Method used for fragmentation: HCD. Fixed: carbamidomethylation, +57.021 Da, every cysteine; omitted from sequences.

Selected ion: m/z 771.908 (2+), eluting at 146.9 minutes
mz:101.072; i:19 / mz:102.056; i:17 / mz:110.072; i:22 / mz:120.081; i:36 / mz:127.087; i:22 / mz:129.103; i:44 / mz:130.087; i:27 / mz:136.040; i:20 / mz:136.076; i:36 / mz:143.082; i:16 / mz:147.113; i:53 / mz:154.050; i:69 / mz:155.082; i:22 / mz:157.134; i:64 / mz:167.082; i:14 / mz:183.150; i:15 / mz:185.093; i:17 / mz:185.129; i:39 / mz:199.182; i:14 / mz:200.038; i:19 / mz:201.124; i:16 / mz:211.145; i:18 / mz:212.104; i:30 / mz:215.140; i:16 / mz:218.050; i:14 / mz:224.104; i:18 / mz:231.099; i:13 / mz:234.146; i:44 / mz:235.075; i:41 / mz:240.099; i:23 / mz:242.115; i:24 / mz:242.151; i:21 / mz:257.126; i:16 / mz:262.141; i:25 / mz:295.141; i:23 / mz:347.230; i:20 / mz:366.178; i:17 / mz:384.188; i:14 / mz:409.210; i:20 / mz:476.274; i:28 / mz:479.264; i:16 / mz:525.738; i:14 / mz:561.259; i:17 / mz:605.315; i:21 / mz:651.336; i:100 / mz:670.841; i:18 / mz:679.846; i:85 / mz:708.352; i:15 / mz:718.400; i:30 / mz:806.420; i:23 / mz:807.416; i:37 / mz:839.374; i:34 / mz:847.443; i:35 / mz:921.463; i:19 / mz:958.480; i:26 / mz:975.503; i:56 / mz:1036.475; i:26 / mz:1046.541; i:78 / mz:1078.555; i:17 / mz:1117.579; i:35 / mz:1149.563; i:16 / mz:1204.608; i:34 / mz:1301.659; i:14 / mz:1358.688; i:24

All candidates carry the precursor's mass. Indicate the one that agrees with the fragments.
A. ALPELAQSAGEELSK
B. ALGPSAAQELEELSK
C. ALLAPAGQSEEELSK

ALGPSAAQELEELSK, listed as B. Totals of matched b and y ions: 8 for A, 17 for B and 8 for C.

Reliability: almost certain
Marked peaks:
* 147.113 = y1 +K
* 234.146 = y2 +S
* 347.230 = y3 +L
* 476.274 = y4 +E
* 605.315 = y5 +E
* 718.400 = y6 +L
* 847.443 = y7 +E
* 975.503 = y8 +Q
* 1046.541 = y9 +A
* 1117.579 = y10 +A
* 1204.608 = y11 +S
* 1301.659 = y12 +P
* 651.336 = y12 2+
* 1358.688 = y13 +G
* 679.846 = y13 2+
* 185.129 = b2 +AL
* 242.151 = b3 +G
* 129.103 = y1-H2O
* 130.087 = y1-NH3
* 958.480 = y8-NH3
* 670.841 = y13-H2O 2+
* 479.264 = b6-H2O
* 921.463 = b10-NH3
* 157.134 = a2
* 127.087 = int. GP-CO
* 143.082 = int. AA
* 155.082 = int. GP
* 167.082 = int. PS-H2O
* 185.093 = int. PS
* 201.124 = int. LS
* 224.104 = int. GPS-H2O
* 242.115 = int. GPS
* 101.072 = Imm-Q
* 102.056 = Imm-E